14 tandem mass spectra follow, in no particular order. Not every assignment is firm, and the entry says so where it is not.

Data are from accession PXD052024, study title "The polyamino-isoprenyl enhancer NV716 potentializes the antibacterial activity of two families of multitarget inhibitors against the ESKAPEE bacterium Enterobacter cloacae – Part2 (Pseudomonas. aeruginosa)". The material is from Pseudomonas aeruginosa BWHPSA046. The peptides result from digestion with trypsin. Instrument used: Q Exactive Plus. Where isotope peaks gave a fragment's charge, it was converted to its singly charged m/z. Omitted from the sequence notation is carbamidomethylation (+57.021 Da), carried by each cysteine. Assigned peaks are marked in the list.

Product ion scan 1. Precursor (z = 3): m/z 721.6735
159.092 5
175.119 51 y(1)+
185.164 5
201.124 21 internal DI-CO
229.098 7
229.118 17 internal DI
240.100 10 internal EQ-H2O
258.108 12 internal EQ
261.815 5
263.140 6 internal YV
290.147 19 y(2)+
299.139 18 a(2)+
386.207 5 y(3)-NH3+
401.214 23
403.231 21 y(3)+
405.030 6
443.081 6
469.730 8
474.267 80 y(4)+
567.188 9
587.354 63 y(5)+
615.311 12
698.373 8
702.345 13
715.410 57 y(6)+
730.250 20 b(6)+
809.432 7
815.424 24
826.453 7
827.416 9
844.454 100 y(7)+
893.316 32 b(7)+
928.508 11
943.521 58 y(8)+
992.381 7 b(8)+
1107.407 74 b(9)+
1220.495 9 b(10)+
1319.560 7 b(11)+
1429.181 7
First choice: YYGGCEYVDIVEQLAIDR
Estimated probability: 99%
Competing matches: none
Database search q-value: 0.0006
Protein: Serine hydroxymethyltransferase 3 (glyA3, Q9HVI7)
Order not fixed by the main ion series: Y1-E6

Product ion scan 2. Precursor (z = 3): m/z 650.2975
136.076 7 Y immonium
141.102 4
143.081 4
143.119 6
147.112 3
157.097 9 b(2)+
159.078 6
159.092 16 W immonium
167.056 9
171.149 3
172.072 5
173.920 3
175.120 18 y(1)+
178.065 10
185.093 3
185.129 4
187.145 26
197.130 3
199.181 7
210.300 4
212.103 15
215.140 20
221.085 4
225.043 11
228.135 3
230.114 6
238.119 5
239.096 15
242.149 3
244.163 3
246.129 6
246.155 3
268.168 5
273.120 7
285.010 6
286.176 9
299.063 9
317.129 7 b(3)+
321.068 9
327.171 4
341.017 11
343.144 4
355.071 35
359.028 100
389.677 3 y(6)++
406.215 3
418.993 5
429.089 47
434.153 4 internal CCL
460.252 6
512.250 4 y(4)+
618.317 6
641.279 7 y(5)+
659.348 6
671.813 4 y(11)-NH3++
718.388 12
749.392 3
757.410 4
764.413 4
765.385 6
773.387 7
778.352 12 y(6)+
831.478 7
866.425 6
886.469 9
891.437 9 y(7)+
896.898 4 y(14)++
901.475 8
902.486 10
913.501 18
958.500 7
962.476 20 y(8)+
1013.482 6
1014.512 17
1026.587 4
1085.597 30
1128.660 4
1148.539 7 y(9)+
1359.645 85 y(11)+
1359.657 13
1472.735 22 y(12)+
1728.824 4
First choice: GVCCLPNWALHEYSSR
Estimated probability: 99%
Competing matches: none
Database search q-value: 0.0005
Order not fixed by the main ion series: G1-V2, P6-N7, Y13-S15

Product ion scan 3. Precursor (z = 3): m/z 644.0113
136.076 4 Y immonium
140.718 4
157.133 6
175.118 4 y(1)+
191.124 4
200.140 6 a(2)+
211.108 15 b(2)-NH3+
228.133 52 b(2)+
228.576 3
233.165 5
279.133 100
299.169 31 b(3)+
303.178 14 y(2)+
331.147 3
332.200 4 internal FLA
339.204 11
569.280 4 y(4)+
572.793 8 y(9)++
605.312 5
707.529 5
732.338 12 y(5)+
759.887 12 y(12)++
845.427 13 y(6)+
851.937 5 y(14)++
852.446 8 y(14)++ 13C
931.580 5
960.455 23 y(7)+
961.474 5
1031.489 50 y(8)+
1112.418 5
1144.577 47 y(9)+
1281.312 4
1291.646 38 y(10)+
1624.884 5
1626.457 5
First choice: VQALNLFLADLYHEQR
Estimated probability: 99%
Competing matches: none
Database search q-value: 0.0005
Order not fixed by the main ion series: V1-Q2, N5-L6, H13-E14

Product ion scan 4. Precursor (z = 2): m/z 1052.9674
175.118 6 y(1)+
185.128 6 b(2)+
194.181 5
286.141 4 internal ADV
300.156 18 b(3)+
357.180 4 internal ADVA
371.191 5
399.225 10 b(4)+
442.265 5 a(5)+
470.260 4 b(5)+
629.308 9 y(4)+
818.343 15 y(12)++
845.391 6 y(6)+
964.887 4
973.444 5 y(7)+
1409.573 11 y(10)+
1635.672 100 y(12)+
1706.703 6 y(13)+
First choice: LADVAPECFEQTDYYQR
Estimated probability: 99%
Competing matches: none
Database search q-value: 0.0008
Order not fixed by the main ion series: L1-A2, P6-E7, C8-E10, T12-D13, Y14-Q16

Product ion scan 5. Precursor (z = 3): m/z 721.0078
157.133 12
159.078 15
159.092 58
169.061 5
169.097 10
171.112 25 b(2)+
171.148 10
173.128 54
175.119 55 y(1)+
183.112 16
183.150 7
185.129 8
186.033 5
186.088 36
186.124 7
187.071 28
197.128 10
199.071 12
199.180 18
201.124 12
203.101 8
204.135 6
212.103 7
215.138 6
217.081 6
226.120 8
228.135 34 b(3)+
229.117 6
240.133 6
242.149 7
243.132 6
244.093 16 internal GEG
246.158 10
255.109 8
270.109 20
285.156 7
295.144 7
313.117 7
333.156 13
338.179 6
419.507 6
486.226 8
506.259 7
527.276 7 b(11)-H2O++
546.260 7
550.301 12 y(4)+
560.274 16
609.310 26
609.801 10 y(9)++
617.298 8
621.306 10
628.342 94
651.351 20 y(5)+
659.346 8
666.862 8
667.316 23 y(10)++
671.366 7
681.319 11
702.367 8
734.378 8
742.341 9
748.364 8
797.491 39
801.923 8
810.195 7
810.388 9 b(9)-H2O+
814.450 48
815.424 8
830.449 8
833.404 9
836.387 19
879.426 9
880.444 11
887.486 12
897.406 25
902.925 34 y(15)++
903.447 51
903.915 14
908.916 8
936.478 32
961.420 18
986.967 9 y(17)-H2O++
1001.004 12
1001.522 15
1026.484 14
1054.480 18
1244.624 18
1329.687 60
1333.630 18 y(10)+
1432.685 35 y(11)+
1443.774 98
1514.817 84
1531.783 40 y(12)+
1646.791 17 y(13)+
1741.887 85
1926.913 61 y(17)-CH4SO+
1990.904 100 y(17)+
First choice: GIGEGTDVVDKEM[+15.9949]YTFLDR
Estimated probability: 99%
Competing matches: none
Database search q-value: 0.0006
Protein: Histidine--tRNA ligase (hisS, Q9HXJ5)
Order not fixed by the main ion series: G1-I2, G5-T6, K11-Y14, F16-D18

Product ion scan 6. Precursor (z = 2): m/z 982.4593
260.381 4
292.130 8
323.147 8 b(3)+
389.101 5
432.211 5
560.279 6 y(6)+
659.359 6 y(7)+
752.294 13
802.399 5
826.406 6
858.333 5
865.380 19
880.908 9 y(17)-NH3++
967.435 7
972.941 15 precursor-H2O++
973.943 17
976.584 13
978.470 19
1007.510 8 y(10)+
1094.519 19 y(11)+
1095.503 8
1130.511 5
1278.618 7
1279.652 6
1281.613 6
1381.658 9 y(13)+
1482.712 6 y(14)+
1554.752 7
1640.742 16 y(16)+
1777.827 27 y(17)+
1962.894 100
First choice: NAHSATTWSGQYVGGAEAR picked at isotope +1
Estimated probability: 90%
Competing matches: none
Order not fixed by the main ion series: N1-A2, S4-A5, T7-W8, G10-Y12, G14-R19

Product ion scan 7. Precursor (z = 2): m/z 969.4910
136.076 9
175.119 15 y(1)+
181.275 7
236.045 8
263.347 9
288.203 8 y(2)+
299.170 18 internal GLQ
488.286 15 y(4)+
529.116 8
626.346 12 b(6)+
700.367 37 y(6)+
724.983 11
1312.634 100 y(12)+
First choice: VGLQLDPGCGLQPDAEIR
Estimated probability: 90%
Competing matches: none
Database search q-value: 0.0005
Order not fixed by the main ion series: V1-D6, P7-Q12, P13-D14, A15-E16

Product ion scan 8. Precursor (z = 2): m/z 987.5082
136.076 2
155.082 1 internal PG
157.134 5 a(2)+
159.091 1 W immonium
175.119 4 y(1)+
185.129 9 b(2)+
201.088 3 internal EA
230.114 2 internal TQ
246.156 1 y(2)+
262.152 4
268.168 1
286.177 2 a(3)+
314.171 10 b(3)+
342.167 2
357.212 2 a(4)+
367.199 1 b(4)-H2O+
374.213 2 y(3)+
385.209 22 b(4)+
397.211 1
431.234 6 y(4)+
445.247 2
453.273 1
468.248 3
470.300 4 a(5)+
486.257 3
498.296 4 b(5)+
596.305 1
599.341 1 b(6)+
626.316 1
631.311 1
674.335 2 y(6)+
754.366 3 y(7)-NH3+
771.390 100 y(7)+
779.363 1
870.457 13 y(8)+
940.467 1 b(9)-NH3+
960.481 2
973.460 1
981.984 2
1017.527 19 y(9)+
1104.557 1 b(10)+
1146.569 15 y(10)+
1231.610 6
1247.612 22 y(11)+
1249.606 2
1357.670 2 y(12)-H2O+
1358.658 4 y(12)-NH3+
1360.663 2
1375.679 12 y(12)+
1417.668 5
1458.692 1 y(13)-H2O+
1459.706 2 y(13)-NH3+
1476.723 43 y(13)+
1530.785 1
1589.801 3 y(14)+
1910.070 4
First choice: ALEAITQTEFVPGWGQAR
Estimated probability: 99%
Competing matches: none
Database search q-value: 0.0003
Protein: Isoleucine--tRNA ligase (ileS, Q9HVM4)
Order not fixed by the main ion series: A1-L2, G13-W14

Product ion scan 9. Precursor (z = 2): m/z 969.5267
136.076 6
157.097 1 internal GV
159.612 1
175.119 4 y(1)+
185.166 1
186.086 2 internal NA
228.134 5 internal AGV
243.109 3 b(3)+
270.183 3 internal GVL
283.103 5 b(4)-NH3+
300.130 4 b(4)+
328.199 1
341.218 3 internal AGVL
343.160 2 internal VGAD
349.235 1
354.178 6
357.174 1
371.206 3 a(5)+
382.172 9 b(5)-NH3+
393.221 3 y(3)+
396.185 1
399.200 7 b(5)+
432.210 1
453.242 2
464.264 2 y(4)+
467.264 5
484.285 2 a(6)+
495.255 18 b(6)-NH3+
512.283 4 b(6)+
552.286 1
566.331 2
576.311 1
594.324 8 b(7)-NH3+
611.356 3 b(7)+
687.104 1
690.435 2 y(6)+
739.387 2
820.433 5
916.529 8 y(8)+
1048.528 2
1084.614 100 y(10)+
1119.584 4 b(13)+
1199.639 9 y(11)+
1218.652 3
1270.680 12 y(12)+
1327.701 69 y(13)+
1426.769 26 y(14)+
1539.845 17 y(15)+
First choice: GNAGVLVGADPAPELLAAFR
Estimated probability: 98%
Competing matches: none
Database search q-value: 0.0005
Protein: Methionine--tRNA ligase (metG, Q9HYC7)
Order not fixed by the main ion series: G1-A3, P11-A12, A18-F19

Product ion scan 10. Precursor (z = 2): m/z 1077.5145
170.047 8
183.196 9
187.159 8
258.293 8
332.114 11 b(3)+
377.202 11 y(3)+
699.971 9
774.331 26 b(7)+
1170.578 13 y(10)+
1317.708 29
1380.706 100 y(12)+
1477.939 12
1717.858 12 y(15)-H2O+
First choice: DSESQNLPIGELM[+15.9949]SFITEK
Estimated probability: 60%
Competing matches: another sequence or form - 40%

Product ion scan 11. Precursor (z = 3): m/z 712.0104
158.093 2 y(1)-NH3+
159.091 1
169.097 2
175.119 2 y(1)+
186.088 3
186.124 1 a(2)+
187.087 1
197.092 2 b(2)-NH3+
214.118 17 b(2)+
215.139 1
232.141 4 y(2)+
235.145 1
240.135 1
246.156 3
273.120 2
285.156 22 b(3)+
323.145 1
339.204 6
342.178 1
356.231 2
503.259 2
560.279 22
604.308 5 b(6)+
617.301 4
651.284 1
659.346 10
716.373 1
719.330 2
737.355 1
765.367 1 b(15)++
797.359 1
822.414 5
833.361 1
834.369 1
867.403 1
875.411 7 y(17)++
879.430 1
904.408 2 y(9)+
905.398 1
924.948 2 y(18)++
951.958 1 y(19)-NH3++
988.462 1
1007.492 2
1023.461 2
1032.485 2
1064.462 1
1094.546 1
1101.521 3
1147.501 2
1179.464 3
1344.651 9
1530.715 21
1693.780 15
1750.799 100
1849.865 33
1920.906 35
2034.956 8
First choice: VNAVGYGESRPVADNATAEGR picked at isotope +1
Estimated probability: 90%
Competing matches: none
Order not fixed by the main ion series: V1-N2, G5-Y6, G7-V12, A13-N15, A16-E19

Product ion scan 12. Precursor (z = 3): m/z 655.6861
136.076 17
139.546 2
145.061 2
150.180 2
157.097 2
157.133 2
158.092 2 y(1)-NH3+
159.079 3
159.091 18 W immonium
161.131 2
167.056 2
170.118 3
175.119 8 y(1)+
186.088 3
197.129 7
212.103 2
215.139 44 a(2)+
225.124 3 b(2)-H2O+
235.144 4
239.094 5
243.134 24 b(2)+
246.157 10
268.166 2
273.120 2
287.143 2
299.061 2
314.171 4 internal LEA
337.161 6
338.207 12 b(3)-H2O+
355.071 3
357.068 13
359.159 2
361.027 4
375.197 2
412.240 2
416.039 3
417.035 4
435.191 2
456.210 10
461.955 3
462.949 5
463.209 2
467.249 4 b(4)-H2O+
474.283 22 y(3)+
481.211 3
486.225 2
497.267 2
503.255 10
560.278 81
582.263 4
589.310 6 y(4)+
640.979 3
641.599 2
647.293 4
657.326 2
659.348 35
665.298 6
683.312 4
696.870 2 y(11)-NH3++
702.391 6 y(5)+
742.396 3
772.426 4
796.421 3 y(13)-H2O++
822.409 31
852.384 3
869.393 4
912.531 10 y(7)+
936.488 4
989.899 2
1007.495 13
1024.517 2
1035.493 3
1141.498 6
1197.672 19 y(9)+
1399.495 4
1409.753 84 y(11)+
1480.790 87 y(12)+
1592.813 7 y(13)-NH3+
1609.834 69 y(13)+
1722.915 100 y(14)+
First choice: EILEAPDREPLLDWLR
Estimated probability: 99%
Competing matches: none
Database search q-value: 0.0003
Protein: Bis(5'-nucleosyl)-tetraphosphatase, symmetrical (apaH, Q9I5U7)
Order not fixed by the main ion series: E1-I2, P6-D7, R8-E9, P10-L11, W14-L15

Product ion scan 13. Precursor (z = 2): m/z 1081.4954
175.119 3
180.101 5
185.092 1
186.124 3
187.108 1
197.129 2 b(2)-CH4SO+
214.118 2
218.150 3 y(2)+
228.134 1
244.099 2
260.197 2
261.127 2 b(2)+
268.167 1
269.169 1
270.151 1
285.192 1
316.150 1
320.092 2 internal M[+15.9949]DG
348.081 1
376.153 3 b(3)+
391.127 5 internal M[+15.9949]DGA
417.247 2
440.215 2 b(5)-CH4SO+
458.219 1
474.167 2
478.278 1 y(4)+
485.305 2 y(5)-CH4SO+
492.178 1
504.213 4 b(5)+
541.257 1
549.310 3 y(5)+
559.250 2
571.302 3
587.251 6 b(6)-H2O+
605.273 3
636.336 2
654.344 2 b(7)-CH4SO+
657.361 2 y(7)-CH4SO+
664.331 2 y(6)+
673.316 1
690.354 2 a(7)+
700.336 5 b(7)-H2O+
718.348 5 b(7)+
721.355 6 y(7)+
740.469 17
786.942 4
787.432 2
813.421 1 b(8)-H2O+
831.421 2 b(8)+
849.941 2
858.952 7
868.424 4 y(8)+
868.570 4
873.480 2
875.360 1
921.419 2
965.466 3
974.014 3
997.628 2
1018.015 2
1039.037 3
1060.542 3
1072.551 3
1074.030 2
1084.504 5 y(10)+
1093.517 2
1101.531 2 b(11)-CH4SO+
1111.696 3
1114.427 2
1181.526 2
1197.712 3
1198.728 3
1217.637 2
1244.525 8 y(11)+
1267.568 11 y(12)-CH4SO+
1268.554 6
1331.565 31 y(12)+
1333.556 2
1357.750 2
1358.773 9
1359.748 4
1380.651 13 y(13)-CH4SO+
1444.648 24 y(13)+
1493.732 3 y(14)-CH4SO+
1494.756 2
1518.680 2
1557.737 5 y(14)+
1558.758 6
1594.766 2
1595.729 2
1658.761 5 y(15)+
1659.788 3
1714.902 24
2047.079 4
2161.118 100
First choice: LM[+15.9949]DGATLLSCSEFGDAM[+15.9949]IAK
Estimated probability: 99%
Competing matches: none
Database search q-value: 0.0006
Protein: Isocitrate dehydrogenase [NADP] (icd, Q02NB5)
Order not fixed by the main ion series: L1-M2, G4-A5, S11-E12, M17-I18, A19-K20

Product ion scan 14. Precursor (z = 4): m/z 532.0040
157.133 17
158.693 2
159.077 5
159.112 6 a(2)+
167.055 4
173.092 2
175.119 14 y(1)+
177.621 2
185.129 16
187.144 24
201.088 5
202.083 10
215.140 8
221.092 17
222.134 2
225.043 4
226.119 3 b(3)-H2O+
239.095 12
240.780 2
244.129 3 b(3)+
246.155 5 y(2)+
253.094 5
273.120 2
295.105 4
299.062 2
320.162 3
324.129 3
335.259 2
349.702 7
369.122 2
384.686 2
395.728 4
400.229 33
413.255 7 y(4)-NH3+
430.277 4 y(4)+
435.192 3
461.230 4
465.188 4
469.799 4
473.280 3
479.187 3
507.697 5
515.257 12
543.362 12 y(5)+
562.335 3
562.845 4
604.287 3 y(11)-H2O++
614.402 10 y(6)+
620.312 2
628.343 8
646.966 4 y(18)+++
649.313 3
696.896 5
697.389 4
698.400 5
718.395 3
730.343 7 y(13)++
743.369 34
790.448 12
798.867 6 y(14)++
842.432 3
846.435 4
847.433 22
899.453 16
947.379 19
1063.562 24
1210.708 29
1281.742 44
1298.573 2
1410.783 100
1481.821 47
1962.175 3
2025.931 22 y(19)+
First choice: VSGVADHYAEDDDHALAIAR
Estimated probability: 90%
Competing matches: none
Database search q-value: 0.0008
Order not fixed by the main ion series: V4-D6, Y8-H14, A17-I18